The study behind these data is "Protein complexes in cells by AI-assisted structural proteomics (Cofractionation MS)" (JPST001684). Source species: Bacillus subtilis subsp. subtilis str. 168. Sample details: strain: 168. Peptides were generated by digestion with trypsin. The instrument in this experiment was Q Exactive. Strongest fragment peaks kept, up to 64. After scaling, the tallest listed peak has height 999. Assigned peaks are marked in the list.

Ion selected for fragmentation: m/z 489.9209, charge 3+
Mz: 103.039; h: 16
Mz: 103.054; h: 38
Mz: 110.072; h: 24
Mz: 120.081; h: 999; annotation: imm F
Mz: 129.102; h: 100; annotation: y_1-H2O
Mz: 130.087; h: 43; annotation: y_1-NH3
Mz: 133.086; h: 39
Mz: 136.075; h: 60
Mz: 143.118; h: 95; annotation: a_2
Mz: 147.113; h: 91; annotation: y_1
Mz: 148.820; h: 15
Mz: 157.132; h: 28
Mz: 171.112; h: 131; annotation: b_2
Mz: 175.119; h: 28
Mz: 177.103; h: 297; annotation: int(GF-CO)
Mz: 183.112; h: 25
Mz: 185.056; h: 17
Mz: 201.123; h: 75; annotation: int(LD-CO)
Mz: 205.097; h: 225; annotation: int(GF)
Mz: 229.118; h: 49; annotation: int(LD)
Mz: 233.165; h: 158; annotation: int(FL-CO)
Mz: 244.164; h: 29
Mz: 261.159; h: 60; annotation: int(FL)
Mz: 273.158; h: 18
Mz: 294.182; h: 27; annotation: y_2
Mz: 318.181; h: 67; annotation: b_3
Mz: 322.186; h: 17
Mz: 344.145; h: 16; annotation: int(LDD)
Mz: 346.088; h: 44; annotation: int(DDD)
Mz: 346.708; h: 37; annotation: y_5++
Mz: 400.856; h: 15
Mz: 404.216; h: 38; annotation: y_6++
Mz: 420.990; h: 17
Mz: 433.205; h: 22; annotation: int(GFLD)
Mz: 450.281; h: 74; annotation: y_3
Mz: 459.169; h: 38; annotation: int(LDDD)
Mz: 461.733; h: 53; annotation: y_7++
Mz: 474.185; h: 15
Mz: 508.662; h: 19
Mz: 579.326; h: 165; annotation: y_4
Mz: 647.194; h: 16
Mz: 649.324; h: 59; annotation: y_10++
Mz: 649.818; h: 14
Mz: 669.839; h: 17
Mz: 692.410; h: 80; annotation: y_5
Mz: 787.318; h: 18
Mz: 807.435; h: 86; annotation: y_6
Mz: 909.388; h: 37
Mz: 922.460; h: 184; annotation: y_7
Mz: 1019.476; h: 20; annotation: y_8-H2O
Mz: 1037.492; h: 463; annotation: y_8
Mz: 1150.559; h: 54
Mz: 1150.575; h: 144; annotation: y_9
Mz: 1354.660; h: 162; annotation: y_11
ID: LGFLDDDIERFK (0.99)
Molecular formula: C67H102N16O21
Theoretical neutral mass: 1466.7405 Da
Bonds covered: 11 of 11
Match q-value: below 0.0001